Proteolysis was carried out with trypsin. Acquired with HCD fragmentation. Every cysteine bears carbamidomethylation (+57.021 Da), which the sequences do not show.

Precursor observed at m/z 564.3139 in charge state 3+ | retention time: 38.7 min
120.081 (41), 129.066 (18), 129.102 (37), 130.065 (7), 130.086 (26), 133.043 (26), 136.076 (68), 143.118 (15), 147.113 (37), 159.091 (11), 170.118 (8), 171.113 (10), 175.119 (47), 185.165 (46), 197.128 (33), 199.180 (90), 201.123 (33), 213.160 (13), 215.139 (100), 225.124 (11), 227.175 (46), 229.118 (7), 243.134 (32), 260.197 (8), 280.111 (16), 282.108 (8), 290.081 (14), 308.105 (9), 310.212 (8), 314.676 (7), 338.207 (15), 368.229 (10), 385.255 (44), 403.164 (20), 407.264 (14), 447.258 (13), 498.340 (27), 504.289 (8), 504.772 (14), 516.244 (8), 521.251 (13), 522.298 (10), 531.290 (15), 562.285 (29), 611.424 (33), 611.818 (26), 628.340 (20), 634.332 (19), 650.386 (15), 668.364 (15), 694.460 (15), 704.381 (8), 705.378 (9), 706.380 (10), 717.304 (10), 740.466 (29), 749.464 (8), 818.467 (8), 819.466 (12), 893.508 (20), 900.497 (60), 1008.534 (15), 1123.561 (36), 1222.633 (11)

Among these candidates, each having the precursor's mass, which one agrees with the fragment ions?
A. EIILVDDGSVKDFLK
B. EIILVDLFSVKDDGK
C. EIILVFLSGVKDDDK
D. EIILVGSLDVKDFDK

(A)
Compare the matched b and y ions: 14 for A, 9 for B, 7 for C and 7 for D.

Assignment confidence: firm
Fragment annotation: a2 215.14; F immonium 120.08; y1-H2O 129.10; y1 147.11; y10 1123.56; b2 243.13; y10++ 562.29; y11++ 611.82; y1-NH3 130.09; y8 893.51; b3-H2O 338.21; y5 650.39; y12++ 668.36; y9 1008.53; y9++ 504.77; y3 407.26; y8++ 447.26; y7-NH3 819.47; b2-H2O 225.12; y11 1222.63; y2 260.20